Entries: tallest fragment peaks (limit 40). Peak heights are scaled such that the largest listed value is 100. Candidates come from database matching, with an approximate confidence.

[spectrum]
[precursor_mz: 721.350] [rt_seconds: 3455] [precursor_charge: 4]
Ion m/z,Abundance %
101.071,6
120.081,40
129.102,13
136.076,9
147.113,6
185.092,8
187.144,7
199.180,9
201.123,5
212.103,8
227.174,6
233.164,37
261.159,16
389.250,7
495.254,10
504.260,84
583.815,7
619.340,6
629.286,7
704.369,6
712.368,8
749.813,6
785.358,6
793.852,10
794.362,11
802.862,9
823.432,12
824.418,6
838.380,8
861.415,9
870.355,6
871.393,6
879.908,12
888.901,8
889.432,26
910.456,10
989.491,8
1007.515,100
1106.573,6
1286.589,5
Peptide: FLDEERVPNDASSSGATVPSGFTEK[+114.0429]K, 90%
Elemental formula: C123H192N34O46; Matched intensity: 80%; Cleavages seen: 12 of 25; Order taken from the database: F1-L2, D3-V7, P8-A11, S12-G15, G21-F22, T23-E24
Annotation: y1 +K = 147.113; y2 +K[+114.0429] = 389.250; y4 +TE = 619.340; y6 +GF = 823.432; y7 +S = 910.456; y8 +P = 1007.515; y8++ = 504.260; y9 +V = 1106.573; b2 +FL = 261.159; b7 = 889.432; b11 = 1286.589; b15++ = 802.862; b16++ +A = 838.380; b17++ +T = 888.901; y1-H2O = 129.102; y8-H2O = 989.491; y8-H2O++ = 495.254; b15-H2O++ = 793.852; b17-H2O++ = 879.908; a2 = 233.164; int(PS) = 185.092; int(TV) = 201.123; int(PN) = 212.103; immonium F = 120.081

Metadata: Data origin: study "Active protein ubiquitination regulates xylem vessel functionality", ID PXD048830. The material is from Arabidopsis thaliana. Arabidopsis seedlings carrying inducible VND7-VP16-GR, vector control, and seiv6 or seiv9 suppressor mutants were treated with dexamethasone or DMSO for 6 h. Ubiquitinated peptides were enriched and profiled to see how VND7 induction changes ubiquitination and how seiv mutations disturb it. Recorded for this sample: material: seedling; treatment: dexamethasone (DEX); dose: 10 uM; time: 6 h; medium: Murashige and Skoog medium; extract: ubiquitin remnant (K-ε-GG) peptide immunoprecipitation. Cleaved with trypsin. Run on Q Exactive Plus, fragmented with HCD.